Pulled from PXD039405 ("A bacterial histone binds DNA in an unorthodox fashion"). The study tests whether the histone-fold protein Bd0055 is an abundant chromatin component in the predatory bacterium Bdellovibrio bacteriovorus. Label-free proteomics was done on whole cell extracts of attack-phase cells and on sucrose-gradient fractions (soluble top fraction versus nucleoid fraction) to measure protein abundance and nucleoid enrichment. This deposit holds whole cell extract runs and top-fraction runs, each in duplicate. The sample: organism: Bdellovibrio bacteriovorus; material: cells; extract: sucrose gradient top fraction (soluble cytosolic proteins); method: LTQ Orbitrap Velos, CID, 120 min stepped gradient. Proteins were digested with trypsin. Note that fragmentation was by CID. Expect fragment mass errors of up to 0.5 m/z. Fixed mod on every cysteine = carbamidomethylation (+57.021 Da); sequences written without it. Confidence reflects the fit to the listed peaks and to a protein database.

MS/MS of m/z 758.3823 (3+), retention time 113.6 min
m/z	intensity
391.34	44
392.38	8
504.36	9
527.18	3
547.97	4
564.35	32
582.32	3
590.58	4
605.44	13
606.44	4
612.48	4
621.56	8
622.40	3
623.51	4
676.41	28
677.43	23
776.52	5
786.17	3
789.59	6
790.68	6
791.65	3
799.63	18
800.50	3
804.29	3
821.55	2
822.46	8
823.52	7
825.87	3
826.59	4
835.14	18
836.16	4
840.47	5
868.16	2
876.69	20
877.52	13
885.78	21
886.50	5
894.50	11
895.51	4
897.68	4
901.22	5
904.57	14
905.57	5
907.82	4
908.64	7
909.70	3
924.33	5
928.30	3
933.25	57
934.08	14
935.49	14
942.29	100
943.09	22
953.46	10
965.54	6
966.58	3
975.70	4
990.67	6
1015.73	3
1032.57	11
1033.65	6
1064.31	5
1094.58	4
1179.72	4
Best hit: SPM(+15.99)HIQLAAEM(+15.99)GADIATIPFK - 0.70; else SPM(+15.99)HIQIAAEM(+15.99)GADIATIPFK - 0.30
I/L variants: identical fragment masses.
Precursor neutral mass: 2272.125 Da
Peak assignments (top candidate):
391.34	44	y3
392.38	8	y3 iso1
504.36	9	y4
527.18	3	none
547.97	4	b10²⁺
564.35	32	b5-H2O
582.32	3	b5
590.58	4	none
605.44	13	y5
606.44	4	y5 iso1
612.48	4	none
621.56	8	b11²⁺
622.40	3	none
623.51	4	none
676.41	28	y6
677.43	23	none
776.52	5	none
786.17	3	none
789.59	6	y7
790.68	6	none
791.65	3	none
799.63	18	b15²⁺
800.50	3	none
804.29	3	none
821.55	2	none
822.46	8	none
823.52	7	none
825.87	3	none
826.59	4	none
835.14	18	b16²⁺
836.16	4	none
840.47	5	none
868.16	2	none
876.69	20	b17-H2O²⁺
877.52	13	none
885.78	21	b17²⁺
886.50	5	y8-H2O
894.50	11	b8
895.51	4	b8 iso1
897.68	4	none
901.22	5	none
904.57	14	y8
905.57	5	y8 iso1
907.82	4	none
908.64	7	none
909.70	3	none
924.33	5	none
928.30	3	none
933.25	57	b18-H2O²⁺
934.08	14	none
935.49	14	none
942.29	100	b18²⁺
943.09	22	none
953.46	10	none
965.54	6	b9
966.58	3	b9 iso1
975.70	4	y9
990.67	6	b19²⁺
1015.73	3	none
1032.57	11	y10
1033.65	6	y10 iso1
1064.31	5	none
1094.58	4	b10
1179.72	4	y11